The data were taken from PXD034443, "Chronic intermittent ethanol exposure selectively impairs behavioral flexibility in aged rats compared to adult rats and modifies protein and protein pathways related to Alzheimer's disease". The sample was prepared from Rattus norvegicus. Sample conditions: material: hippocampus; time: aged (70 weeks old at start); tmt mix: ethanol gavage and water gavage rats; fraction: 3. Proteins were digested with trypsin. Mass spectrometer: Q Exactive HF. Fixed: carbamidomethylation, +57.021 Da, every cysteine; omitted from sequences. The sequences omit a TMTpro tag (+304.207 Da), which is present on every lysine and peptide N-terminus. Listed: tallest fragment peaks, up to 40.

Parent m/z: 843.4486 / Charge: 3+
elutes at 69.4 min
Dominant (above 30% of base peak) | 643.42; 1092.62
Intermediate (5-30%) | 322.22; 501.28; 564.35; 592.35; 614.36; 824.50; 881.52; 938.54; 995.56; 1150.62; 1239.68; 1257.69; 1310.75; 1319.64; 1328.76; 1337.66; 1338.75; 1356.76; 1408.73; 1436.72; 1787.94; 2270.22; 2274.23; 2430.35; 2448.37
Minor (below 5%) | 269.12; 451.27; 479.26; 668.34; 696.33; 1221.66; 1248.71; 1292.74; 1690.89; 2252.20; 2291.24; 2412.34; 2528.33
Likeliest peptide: RLS(ph)PPGGSGSGVPGGGPLLPTAGR
Posterior probability: 0.85
Alternative assignments: none of these - 0.15
Mods: phosphorylation on S3
Precursor error: +0.3 ppm
Matched intensity: 70%
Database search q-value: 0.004
Protein match: Neuroligin-2 (Nlgn2, Q62888)
Position in protein: 712-735
Organism: Rattus norvegicus
What each peak is:
| m/z | ion |
|---|---|
| 269.12 | int(PGGG) |
| 322.22 | b3-H3PO4 2+ |
| 479.26 | int(PGGGPL) |
| 501.28 | y5 |
| 614.36 | y6 |
| 643.42 | b3-H3PO4 |
| 824.50 | y8 |
| 881.52 | y9 |
| 938.54 | y10 |
| 995.56 | y11 |
| 1092.62 | y12 |
| 1239.68 | b11-H3PO4 |
| 1248.71 | y14 |
| 1319.64 | b11-H2O |
| 1337.66 | b11 |
| 1338.75 | b12-H3PO4 |
| 1408.73 | a12 |
| 1436.72 | b12 |
| 1690.89 | y20 |
| 1787.94 | y21 |
| 2528.33 | precursor |